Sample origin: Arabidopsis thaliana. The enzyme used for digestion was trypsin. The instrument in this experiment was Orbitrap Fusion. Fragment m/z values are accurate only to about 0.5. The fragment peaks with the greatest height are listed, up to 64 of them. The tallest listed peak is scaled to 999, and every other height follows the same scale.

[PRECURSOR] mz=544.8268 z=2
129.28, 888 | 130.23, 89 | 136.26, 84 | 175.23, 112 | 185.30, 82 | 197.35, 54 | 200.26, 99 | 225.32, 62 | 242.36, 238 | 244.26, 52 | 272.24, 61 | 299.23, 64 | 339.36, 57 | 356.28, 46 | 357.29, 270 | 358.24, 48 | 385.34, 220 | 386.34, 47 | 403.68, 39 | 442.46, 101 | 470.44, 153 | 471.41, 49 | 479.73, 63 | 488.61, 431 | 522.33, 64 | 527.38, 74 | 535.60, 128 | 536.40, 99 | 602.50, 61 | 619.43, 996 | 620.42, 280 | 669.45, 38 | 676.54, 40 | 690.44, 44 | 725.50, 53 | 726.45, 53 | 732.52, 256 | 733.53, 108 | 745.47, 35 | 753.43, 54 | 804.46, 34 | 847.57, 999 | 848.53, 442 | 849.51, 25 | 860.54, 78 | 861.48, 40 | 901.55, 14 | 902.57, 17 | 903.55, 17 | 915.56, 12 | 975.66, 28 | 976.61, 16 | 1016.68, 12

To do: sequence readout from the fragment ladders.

The neutral mass is 1087.639 Da for the 2+ precursor at m/z 544.8268.

The y ladder begins at 19.018 (water plus a proton) and is read from the C-terminus:
y1 175.23: +156.21 = R
y? 522.33: +347.10 = an unresolved gap
y? 619.43: +97.10 = P
y? 732.52: +113.09 = L/I
y? 847.57: +115.05 = D
y? 975.66: +128.09 = K/Q
From the final y ion to the whole peptide (MH+): 112.99 = L/I

b fragments, read from the N-terminus, starting with one proton (1.007):
b2 242.36: +241.35 = possibly K/Q + L/I
b3 357.29: +114.93 = D
b4 470.44: +113.15 = L/I

Result: L(K/Q)DLP(347.10 Da)R, incomplete where a mass is shown. L is written for L/I.

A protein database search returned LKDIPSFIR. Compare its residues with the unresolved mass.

347.10 = SFI (calculated 347.185)
Its calculated mass is 1087.639 Da, and the precursor gives 1087.639.

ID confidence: 0.99
Annotation:
mz,ion
175.23,y(1)
225.32,b(2)-NH3
242.36,b(2)
339.36,b(3)-H2O
357.29,b(3)
358.24,b(3) 13C
442.46,a(4)
470.44,b(4)
471.41,b(4) 13C
488.61,y(8)++
522.33,y(4)
602.50,y(5)-NH3
619.43,y(5)
620.42,y(5) 13C
732.52,y(6)
733.53,y(6) 13C
847.57,y(7)
848.53,y(7) 13C
975.66,y(8)
976.61,y(8) 13C